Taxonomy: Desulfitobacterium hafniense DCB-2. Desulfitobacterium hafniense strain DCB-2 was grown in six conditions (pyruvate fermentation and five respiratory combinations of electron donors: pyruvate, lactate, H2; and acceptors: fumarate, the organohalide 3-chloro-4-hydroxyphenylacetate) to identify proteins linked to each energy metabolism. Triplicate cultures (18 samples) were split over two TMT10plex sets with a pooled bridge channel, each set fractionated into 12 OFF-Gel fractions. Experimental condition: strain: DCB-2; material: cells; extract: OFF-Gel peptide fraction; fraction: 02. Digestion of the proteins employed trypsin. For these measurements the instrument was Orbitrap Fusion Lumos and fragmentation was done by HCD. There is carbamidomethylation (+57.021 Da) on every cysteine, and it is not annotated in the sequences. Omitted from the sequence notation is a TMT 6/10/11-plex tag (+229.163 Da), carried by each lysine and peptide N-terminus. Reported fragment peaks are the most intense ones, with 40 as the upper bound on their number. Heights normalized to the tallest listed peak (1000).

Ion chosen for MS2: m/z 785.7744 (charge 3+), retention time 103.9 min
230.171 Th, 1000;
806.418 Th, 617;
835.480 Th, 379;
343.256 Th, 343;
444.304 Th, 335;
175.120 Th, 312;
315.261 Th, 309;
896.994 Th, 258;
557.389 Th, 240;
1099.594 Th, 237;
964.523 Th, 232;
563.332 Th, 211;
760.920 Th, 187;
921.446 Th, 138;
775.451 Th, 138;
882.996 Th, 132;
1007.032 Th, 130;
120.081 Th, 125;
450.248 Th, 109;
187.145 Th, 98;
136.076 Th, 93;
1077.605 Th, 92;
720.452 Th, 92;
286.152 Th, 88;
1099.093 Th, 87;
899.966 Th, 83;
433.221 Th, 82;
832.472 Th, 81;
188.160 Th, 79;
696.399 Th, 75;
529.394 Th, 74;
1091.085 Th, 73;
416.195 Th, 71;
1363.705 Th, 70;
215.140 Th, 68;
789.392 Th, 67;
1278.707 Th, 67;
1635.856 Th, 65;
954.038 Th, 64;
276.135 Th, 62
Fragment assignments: {"y1": 175.120, "y3": 450.248, "y4": 563.332, "y6": 806.418, "y7": 921.446, "y8": 1278.707, "y9²⁺": 696.399, "y10²⁺": 760.920, "y11": 1635.856, "y12²⁺": 899.966, "y14²⁺": 1007.032, "b1": 343.256, "b2": 444.304, "b3": 557.389, "b4": 720.452, "b5": 835.480, "b6": 964.523, "b7": 1077.605, "b9²⁺": 775.451, "b10²⁺": 832.472, "b11²⁺": 896.994, "y2-NH3": 286.152, "y3-NH3": 433.221, "y6-NH3": 789.392, "a1": 315.261, "a3": 529.394, "internal TI-CO": 187.145, "internal TI": 215.140, "internal FQ": 276.135, "immonium F": 120.081, "immonium Y": 136.076, "intact tag": 230.171}
Call: ITIYDEIKDNEIFQR (prob. 99%)
Formula: C101[13C]8H173N23[15N]2O32 | Precursor mass error: +5.4 ppm | Explained intensity: 88% | Bond coverage: 13 of 14 | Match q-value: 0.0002 | Measured neutral mass: 2354.301 Da